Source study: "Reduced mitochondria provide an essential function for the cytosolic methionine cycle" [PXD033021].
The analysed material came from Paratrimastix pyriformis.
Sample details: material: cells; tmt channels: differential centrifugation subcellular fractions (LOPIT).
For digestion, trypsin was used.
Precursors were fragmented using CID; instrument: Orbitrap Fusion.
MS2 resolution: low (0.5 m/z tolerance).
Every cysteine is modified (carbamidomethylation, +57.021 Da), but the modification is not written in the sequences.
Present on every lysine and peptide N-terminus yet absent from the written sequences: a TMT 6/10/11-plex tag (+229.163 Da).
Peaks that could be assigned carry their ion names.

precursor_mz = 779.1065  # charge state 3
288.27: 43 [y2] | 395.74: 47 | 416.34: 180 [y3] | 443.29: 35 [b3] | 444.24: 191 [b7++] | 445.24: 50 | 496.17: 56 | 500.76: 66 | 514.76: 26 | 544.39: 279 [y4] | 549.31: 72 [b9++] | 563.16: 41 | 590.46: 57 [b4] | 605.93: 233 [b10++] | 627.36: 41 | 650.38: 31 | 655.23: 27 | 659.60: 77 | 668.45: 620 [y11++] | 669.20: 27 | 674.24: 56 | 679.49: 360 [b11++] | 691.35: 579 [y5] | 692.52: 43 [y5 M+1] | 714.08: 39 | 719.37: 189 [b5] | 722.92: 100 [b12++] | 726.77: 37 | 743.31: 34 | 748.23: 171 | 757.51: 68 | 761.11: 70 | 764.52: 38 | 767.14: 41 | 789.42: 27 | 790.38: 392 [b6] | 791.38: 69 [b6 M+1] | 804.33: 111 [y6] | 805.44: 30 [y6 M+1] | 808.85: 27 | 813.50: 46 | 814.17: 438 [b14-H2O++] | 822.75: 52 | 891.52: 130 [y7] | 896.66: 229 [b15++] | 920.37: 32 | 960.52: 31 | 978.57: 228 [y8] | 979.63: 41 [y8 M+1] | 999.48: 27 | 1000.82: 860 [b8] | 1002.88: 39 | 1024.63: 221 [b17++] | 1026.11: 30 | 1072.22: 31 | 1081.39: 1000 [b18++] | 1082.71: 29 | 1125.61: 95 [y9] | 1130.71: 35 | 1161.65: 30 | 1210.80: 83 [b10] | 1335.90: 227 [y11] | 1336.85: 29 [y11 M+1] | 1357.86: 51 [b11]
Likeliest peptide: AAAFEAPLPLFSSLFQQIR
Match confidence: 0.99
Mods: only the fixed ones
Chemical formula: C108[13C]4H172N25[15N]O28
Theoretical neutral mass: 2334.2939 Da
Precursor error: +1.6 ppm
Protein: HECT E3 ubiquitin ligase (PAPYR_1323, A0ABQ8UTH5)
Species: Paratrimastix pyriformis
Precursor neutral mass: 2334.298 Da
Order taken from the database: A1-A3